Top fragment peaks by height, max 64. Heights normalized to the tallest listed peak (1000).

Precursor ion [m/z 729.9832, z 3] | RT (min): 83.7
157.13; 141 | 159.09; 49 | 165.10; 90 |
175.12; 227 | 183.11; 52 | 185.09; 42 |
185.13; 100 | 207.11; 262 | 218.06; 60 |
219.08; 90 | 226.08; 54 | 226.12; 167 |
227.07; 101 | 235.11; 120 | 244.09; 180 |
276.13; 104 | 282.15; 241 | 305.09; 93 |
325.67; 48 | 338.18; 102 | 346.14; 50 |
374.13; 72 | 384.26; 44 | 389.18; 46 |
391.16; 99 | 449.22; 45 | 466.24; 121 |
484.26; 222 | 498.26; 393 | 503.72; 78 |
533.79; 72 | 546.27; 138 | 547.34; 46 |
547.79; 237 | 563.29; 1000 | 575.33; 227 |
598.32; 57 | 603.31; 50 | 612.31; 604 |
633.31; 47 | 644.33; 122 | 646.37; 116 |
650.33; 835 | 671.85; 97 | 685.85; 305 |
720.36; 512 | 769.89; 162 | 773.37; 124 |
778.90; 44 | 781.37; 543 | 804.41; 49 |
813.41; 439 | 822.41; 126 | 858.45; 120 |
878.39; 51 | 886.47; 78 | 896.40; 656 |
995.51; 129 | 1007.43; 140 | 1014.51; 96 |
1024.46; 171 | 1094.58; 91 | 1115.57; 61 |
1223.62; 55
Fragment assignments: {"y1 +R": 175.12, "y5": 644.33, "y6 +E": 773.37, "y7 +L": 886.47, "y9 +GA": 1014.51, "y10 +T": 1115.57, "b2 +C(cam)G": 218.06, "b3 +S": 305.09, "b18++": 1007.43, "W immonium": 159.09}
Candidate peptides: {"C(cam)GSC(cam)WSFSTTGALEGQHFR": "fairly high"}
Mods: carbamidomethylation on C1 and carbamidomethylation on C4
Formula: C93H134N28O30S2
Precursor error: +0.7 ppm
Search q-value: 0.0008

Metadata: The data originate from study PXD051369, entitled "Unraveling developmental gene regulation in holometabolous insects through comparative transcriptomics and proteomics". The sample was sourced from Bombyx mori. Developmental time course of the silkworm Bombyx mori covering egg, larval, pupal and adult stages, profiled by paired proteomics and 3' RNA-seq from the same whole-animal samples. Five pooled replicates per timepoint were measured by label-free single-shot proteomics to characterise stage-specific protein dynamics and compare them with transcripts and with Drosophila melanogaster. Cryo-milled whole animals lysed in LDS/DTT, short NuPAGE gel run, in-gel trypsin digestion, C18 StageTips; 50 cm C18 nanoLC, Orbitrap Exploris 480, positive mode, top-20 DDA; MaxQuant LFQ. Sample details: material: whole animal; time: egg, freshly laid (white); stage: egg. The digest was prepared with trypsin. The mass spectrometer used was Orbitrap Exploris 480, with HCD as the fragmentation method.